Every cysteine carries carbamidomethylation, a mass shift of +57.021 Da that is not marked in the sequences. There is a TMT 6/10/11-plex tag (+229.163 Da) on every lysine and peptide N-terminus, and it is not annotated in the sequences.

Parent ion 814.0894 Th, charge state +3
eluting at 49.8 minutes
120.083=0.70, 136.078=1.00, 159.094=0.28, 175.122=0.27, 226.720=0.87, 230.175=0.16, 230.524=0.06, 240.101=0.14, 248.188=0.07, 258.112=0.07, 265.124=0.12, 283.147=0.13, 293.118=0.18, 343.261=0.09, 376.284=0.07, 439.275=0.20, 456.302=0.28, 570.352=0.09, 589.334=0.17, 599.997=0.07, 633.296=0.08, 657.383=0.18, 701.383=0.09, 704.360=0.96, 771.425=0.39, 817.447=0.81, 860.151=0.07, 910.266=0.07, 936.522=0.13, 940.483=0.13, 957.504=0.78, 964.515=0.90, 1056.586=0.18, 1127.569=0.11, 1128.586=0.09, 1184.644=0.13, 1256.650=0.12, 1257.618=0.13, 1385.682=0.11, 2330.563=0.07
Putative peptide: IMDDIFYEQVWNSNPALR (99%)
Modifications: only the fixed ones
Theoretical neutral mass: 2439.2096 Da
Bonds covered: 14 of 17
Fragment ions:
ion	m/z
F immonium	120.083
Y immonium	136.078
W immonium	159.094
y1	175.122
intact tag	230.175
internal EQ-H2O	240.101
internal EQ	258.112
internal YE-CO	265.124
internal NPA	283.147
internal YE	293.118
b1	343.261
y4-NH3	439.275
y4	456.302
y5	570.352
b3	589.334
y6	657.383
b4	704.360
y7	771.425
b5	817.447
a6	936.522
y8-NH3	940.483
y8	957.504
b6	964.515
y9	1056.586
b7	1127.569
b7 isotope	1128.586
y10	1184.644
b8	1256.650

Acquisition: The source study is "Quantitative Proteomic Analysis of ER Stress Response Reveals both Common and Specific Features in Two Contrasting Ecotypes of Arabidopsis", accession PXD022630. The sample under study is from Arabidopsis thaliana. Whole 9-day-old seedlings treated 12 h with 5 µg/mL tunicamycin or untreated; urea lysis, TCA precipitation, trypsin digestion, TMT labelling, high-pH reverse-phase fractionation, nanoLC-MS/MS on Q Exactive Plus. Sample details: material: whole seedlings. The proteins underwent trypsin digestion. Fragmentation mode: HCD.